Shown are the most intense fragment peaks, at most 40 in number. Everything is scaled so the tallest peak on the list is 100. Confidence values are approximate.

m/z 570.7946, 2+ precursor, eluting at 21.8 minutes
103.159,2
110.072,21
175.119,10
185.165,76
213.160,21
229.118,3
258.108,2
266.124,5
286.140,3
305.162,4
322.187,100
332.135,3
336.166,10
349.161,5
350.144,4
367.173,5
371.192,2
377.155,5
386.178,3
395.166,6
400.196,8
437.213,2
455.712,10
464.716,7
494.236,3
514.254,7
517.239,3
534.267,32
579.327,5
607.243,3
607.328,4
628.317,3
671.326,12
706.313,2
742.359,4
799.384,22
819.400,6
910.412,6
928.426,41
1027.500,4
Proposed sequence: LVEGAHPDFR (confident, 99%)
Mods: none
Monoisotopic mass: 1139.5724 Da
Precursor error: +2.0 ppm
Observed mass: 1139.575 Da
Residues the ladder does not order: none
Matched peaks: 110.072: immonium H | 175.119: y1 | 185.165: a2 | 213.160: b2 | 229.118: int(VE) | 258.108: int(EGA) | 266.124: int(GAH) | 286.140: int(VEG) | 305.162: y2-NH3 | 322.187: y2 | 336.166: y5^2+ | 350.144: int(HPD) | 395.166: int(EGAH) | 400.196: y7^2+ | 437.213: y3 | 455.712: y8-H2O^2+ | 464.716: y8^2+ | 514.254: y9^2+ | 517.239: y4-NH3 | 534.267: y4 | 671.326: y5 | 742.359: y6 | 799.384: y7 | 819.400: b8 | 910.412: y8-H2O | 928.426: y8 | 1027.500: y9

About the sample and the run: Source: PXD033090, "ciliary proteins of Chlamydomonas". Biological source: Chlamydomonas reinhardtii. Conditions of this sample: strain: 21gr (CC-1690, mt+); genotype: wild type; material: cilia. Peptides were produced with trypsin as the protease. Note that the data were acquired on Q Exactive HF with HCD fragmentation.